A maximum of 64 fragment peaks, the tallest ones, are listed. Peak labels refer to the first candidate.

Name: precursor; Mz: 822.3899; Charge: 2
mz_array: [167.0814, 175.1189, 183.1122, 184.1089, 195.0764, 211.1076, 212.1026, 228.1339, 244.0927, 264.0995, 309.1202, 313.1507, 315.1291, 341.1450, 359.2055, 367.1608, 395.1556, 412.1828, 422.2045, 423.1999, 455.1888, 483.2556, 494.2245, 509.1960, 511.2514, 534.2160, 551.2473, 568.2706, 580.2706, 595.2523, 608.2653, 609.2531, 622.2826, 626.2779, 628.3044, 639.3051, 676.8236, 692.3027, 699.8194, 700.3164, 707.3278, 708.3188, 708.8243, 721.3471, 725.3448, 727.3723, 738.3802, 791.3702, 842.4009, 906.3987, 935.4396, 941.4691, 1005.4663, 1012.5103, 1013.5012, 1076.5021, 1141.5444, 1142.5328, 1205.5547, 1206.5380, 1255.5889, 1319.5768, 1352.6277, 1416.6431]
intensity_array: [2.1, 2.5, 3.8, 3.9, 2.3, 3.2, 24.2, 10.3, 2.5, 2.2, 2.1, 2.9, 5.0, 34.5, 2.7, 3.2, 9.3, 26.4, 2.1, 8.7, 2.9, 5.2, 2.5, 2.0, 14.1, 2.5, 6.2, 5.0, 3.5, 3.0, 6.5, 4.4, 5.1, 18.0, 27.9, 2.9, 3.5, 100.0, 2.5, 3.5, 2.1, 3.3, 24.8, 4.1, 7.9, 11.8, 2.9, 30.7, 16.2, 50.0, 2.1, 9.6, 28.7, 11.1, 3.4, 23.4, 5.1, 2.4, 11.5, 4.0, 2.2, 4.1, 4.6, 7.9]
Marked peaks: y1 +R at 175.1189, y3 +M[Oxidation]T at 423.1999, y5 +GD at 595.2523, y6 +P at 692.3027, y7 +V at 791.3702, y8 +D at 906.3987, y9 +V at 1005.4663, y10 +A at 1076.5021, y11 +E at 1205.5547, y12 +N at 1319.5768, y13 +P at 1416.6431, y13^2+ at 708.8243, b2 +LN at 228.1339, b5 +PNE at 568.2706, b6 +A at 639.3051, b7 +V at 738.3802, y3-CH4SO at 359.2055, y6-CH4SO at 628.3044, y7-CH4SO at 727.3723, y8-CH4SO at 842.4009, y9-CH4SO at 941.4691, y10-CH4SO at 1012.5103, y11-CH4SO at 1141.5444, y12-CH4SO at 1255.5889, y13-CH4SO^2+ at 676.8236, y13-H2O^2+ at 699.8194, y13-NH3^2+ at 700.3164, b2-NH3 at 211.1076, b4-NH3 at 422.2045, b5-NH3 at 551.2473, b6-NH3 at 622.2826, b7-NH3 at 721.3471, b9-NH3 at 935.4396, internal NP-CO at 184.1089, internal NP at 212.1026, internal NE at 244.0927, internal NEA at 315.1291, internal PNE at 341.1450, internal PNEA at 412.1828, internal NPNE at 455.1888, internal PNEAV at 511.2514, internal PNEAVD at 626.2779
Sequence: LNPNEAVDVPGDM[Oxidation]TR - 0.98
Chemical formula: C67H110N20O26S | Calculated mass: 1642.7621 Da | Bonds covered: 11 of 14 | From protein: Bifunctional cytochrome P450/NADPH--P450 reductase (BATR1942_01195, A0ABN3Z921) | Protein positions: 135-149 | Measured neutral mass: 1642.765 Da | Stretches of unproven order: L1-N2, G11-D12, M13-T14

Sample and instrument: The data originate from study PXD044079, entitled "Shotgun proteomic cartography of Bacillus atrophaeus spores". The biological source of the sample is Bacillus atrophaeus ATCC 9372. The proteins had been digested by trypsin. Instrument of acquisition: Q Exactive HF.